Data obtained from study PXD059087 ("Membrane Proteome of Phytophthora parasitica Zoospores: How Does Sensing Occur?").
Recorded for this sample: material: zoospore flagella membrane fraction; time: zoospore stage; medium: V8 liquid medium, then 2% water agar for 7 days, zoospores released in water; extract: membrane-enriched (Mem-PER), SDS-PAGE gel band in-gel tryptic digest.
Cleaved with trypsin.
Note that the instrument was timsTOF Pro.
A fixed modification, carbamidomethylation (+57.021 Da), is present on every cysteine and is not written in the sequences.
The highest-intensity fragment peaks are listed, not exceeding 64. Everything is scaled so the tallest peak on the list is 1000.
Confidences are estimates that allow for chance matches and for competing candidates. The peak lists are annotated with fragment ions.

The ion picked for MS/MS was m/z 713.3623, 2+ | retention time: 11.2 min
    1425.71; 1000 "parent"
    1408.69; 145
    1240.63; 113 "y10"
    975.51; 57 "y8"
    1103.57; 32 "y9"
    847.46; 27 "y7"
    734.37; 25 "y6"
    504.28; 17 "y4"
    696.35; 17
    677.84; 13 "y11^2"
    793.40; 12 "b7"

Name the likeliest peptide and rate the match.
- ANHQQLTELTDR (almost certain, 99%)